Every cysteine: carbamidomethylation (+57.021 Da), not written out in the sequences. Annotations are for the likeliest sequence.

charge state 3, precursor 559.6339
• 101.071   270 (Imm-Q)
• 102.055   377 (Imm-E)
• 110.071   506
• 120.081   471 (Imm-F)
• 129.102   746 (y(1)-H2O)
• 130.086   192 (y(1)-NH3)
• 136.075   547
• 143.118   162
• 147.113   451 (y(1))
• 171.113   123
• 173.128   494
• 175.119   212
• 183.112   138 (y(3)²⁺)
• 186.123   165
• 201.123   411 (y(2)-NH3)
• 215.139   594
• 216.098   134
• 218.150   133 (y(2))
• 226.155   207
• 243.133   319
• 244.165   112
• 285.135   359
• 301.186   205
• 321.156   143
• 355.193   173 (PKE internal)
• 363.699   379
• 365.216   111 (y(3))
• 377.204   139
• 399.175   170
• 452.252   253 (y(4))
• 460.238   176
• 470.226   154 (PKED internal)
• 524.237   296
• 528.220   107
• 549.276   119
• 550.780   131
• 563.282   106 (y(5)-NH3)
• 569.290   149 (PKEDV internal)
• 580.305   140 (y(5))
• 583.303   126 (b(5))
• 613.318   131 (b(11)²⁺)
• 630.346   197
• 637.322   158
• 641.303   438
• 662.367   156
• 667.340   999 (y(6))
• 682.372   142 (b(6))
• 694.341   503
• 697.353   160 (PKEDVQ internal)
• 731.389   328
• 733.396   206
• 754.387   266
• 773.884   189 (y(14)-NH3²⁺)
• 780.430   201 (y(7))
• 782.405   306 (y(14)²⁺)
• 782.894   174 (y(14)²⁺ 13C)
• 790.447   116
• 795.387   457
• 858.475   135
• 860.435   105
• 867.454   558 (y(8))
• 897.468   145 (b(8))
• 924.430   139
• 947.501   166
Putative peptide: IPKEDVQSLSQSFAK
Estimated confidence: 99%
Mods: none
Theoretical neutral mass: 1675.8781 Da
Precursor error: +1.1 ppm
Matched intensity: 45%
Bonds covered: 11 of 14
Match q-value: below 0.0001
Order not shown by the fragments: P2-D5

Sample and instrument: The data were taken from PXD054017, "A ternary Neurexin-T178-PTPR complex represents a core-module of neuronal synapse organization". Species listed for the study: Mus musculus and Rattus norvegicus. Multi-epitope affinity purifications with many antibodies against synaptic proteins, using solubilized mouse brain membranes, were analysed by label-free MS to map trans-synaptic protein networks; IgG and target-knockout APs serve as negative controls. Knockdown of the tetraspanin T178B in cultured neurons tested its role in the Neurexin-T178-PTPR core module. Recorded for this sample: material: brain membrane fraction; treatment: none (input membranes); method: Q Exactive HF-X, HCD top25. Proteins were digested with trypsin. The peptide ions were fragmented by HCD.